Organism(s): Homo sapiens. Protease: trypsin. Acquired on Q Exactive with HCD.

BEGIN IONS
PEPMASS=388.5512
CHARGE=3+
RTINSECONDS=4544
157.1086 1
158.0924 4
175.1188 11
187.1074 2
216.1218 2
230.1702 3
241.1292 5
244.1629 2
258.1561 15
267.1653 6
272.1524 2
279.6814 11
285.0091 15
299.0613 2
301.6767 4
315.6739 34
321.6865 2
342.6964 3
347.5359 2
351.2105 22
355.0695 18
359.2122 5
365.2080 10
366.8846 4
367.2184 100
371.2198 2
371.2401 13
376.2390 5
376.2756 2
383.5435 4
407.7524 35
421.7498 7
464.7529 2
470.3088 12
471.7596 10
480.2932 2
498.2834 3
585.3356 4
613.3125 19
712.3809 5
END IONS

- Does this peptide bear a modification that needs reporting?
  Yes, record a TMT 6/10/11-plex tag on the N-terminus and oxidation on M6.

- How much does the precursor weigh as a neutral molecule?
  1162.632 Da. Working: subtract the proton mass 1.00728 from the m/z, then multiply by 3.

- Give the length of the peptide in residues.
  7 residues in total.

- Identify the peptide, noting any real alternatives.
  (tmt)-ERDVIM(ox)R (99%)

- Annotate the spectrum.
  {"y1-H2O": 157.11, "y1-NH3": 158.09, "y1": 175.12, "cleaved tag": 230.17, "y2-CH4SO": 258.16, "b3²⁺": 315.67, "b1": 359.21, "b4²⁺": 365.21, "prec-CH4SO³⁺": 367.22, "y3-CH4SO": 371.24, "b5²⁺": 421.75, "y4-CH4SO": 470.31, "b2-NH3": 498.28, "y5-CH4SO": 585.34, "b3-NH3": 613.31, "b4-NH3": 712.38}

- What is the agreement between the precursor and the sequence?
  The calculated value is m/z 388.5517, and the resulting error is -1.2 ppm.

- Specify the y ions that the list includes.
  y1.